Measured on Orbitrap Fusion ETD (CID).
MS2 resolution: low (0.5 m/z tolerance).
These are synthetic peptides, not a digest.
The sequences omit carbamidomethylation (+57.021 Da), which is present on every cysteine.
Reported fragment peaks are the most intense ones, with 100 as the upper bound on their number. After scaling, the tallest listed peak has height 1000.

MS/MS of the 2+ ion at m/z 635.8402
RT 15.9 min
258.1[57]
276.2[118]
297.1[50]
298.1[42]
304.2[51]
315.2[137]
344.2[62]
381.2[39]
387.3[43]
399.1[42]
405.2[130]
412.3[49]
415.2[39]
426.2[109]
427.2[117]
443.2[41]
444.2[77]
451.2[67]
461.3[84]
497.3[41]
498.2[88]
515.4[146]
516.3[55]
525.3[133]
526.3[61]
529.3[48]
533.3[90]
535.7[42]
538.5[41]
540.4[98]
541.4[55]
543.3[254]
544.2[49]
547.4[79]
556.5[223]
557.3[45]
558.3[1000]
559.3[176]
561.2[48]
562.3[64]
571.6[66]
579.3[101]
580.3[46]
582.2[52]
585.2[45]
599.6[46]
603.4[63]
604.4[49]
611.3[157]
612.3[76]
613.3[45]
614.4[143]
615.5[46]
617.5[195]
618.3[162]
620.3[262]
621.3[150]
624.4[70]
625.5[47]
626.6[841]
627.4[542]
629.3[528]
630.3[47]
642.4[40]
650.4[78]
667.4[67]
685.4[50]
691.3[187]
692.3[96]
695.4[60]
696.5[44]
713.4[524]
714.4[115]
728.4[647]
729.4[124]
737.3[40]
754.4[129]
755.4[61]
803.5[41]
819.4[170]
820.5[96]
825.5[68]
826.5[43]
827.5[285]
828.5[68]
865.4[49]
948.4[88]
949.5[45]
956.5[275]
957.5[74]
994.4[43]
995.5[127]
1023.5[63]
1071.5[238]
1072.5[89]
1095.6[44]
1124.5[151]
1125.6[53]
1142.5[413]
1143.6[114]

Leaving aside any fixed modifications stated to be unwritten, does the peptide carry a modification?
No, nothing to report.

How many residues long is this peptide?
12 amino acid residues.

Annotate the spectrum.
y(2) +EK at 276.2 | y(4) +GQ at 461.3 | y(5) +P at 558.3 | y(6) +A at 629.3 | y(7) +V at 728.4 | y(8) +V at 827.5 | y(9) +E at 956.5 | y(10) +D at 1071.5 | y(11) +A at 1142.5 | b(3) +KAD at 315.2 | b(5) +EV at 543.3 | b(6) +V at 642.4 | b(7) +A at 713.4 | b(10) +PGQ at 995.5 | b(11) +E at 1124.5 | y(2)-H2O at 258.1 | y(3)-NH3 at 387.3 | y(4)-H2O at 443.2 | y(6)-H2O at 611.3 | b(3)-H2O at 297.1 | b(4)-H2O at 426.2 | b(4)-NH3 at 427.2 | b(5)-H2O at 525.3 | b(6)-H2O at 624.4 | b(7)-H2O at 695.4 | a(5) at 515.4 | a(7) at 685.4 | p-H2O^2 at 626.6 | b(5) 13C at 544.2 | y(5) 13C at 559.3 | y(6) 13C at 630.3 | b(7) 13C at 714.4 | y(7) 13C at 729.4 | y(8) 13C at 828.5 | y(9) 13C at 957.5 | y(10) 13C at 1072.5 | y(11) 13C at 1143.6

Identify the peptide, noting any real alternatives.
KADEVVAPGQEK
P(correct): 0.99
Other contenders: none close

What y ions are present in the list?
y2, y4, y5, y6, y7, y8, y9, y10 and y11.

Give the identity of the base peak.
Peak at m/z 558.3, assigned y(5): the last 5 residues (PGQEK), charge 1+.

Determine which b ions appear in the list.
b3, b5, b6, b7, b10 and b11.

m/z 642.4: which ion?
It is b(6) at m/z 642.4: the first 6 residues (KADEVV), charge 1+.